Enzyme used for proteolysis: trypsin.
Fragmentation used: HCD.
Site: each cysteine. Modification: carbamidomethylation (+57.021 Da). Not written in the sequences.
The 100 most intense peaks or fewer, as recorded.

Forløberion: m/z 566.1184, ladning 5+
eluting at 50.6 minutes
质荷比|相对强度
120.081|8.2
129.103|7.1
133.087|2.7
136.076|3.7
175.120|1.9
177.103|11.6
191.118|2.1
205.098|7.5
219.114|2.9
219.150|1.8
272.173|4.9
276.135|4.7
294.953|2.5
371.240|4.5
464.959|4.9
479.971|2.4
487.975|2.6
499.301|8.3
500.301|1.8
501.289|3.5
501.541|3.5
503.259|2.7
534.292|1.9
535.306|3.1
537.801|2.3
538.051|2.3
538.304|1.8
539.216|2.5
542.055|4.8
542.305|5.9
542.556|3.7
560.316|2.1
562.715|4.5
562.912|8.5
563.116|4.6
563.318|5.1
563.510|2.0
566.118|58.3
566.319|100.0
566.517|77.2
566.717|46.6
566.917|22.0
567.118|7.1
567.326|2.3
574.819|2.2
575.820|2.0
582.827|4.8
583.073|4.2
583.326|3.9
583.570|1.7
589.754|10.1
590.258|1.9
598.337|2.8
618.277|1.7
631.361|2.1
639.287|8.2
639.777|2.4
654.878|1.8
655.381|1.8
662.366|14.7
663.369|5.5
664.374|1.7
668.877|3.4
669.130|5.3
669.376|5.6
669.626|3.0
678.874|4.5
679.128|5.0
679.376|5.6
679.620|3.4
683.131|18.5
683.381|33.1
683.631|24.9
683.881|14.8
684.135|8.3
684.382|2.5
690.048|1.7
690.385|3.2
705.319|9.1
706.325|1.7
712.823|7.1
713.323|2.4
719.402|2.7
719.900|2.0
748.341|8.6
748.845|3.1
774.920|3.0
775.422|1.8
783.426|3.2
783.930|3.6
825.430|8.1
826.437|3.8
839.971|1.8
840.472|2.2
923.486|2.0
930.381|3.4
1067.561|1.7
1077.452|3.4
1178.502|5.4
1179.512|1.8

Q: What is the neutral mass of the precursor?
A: From (m/z − 1.00728) × 5 we get 2825.556 Da.

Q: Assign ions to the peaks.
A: 175.120 y1 +R, 272.173 y2 +P, 371.240 y3 +V, 499.301 y4 +Q, 662.366 y5 +Y, 825.430 y6 +Y, 1067.561 y8 +NK, 534.292 y8++, 598.337 y9++ +K, 654.878 y10++ +L, 719.402 y11++ +E, 783.426 y12++ +Q, 839.971 y13++ +L, 560.316 y13+++, 679.376 y16+++ +TQK, 574.819 b10++, 631.361 b11++ +L, 774.920 y12-NH3++, 562.715 prec-NH3^5, 566.118 prec^5, 120.081 immonium F, 136.076 immonium Y, 500.301 y4 iso1, 562.912 prec-NH3^5 iso1, 563.116 prec-NH3^5 iso2, 563.318 prec-NH3^5 iso3, 566.319 prec^5 iso1, 566.517 prec^5 iso2, 566.717 prec^5 iso3, 655.381 y10++ iso1, 663.369 y5 iso1, 664.374 y5 iso2, 719.900 y11++ iso1, 775.422 y12-NH3++ iso1, 783.930 y12++ iso1, 826.437 y6 iso1, 840.472 y13++ iso1

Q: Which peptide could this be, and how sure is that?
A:
#1 PGGYRLFTQKLQELKNKYYQVPR 0.99

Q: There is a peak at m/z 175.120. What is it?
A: m/z 175.120 = y1; the last residue (R), charge 1+.

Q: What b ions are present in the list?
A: b10 and b11.

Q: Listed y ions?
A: y1, y2, y3, y4, y5, y6, y8, y9, y10, y11, y12, y13 and y16.

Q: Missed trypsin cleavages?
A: n = 4; after R5, K10, K15 and K17.